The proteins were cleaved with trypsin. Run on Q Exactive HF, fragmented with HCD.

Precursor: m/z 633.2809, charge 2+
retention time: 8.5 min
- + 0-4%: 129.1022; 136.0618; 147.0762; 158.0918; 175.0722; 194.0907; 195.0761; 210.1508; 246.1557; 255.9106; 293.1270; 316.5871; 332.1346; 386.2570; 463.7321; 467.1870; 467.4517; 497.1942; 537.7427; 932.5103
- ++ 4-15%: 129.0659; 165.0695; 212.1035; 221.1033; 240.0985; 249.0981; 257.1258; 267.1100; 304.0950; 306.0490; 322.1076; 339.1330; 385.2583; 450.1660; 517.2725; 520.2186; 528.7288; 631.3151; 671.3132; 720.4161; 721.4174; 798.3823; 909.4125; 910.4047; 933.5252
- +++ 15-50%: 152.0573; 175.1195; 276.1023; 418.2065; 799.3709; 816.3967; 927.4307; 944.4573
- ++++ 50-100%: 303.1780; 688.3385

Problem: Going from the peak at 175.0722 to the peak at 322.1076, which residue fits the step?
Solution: The match is methionine (M) with oxidation: gap 147.0354, residue mass 147.0354.

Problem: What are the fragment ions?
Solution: [(175.1195, "y1"), (246.1557, "y2"), (303.1780, "y3"), (418.2065, "y4"), (517.2725, "y5"), (631.3151, "y6"), (688.3385, "y7"), (816.3967, "y8"), (944.4573, "y9"), (175.0722, "b2"), (322.1076, "b3"), (450.1660, "b4"), (158.0918, "y1-17"), (671.3132, "y7-17"), (798.3823, "y8-18"), (799.3709, "y8-17"), (927.4307, "y9-17"), (304.0950, "b3-18"), (147.0762, "a2"), (129.0659, "int. GA"), (257.1258, "int. QQ"), (276.1023, "int. M[Oxidation]Q")]

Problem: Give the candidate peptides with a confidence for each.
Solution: SSM[Oxidation]QQGNVDGAR
Reliability: 99%